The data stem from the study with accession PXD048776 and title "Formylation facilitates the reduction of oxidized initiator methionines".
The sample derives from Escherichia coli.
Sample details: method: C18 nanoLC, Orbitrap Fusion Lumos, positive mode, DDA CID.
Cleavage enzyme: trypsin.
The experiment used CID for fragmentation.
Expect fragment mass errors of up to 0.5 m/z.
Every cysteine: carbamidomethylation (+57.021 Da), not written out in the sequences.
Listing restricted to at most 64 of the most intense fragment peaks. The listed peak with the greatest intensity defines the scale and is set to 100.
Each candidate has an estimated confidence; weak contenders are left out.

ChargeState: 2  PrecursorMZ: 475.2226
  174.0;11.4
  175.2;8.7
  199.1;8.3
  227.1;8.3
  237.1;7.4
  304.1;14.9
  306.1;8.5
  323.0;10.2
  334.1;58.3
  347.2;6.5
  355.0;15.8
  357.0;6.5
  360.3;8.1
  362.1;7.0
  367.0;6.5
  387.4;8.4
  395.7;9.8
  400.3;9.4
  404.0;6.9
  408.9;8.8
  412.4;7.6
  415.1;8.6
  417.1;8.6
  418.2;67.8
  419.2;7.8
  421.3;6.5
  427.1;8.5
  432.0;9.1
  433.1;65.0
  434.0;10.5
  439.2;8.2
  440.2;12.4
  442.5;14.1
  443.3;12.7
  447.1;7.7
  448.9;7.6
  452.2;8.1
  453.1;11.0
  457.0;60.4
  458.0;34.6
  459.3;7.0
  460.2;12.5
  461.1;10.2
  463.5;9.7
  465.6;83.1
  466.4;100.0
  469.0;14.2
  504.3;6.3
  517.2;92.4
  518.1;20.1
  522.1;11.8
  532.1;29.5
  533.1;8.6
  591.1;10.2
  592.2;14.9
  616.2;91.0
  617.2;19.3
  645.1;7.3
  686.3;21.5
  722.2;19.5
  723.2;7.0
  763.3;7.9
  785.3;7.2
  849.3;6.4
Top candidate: DW(diox)VVNER
Certainty: probable, 85%
Monoisotopic mass: 948.4301 Da
Precursor mass error: +0.6 ppm
Explained intensity: 49%
Protein match: Periplasmic oligopeptide-binding protein OppA (oppA, P23843)
Observed mass: 948.431 Da
Residues whose order the peaks leave open: D1-W2, E6-R7
Peak labels:
mz,ion
304.1,y2
418.2,y3
517.2,y4
616.2,y5
334.1,b2
433.1,b3
532.1,b4
415.1,b3-H2O
306.1,a2
466.4,precursor-H2O++
419.2,y3 M+1
434.0,b3 M+1
518.1,y4 M+1
533.1,b4 M+1
617.2,y5 M+1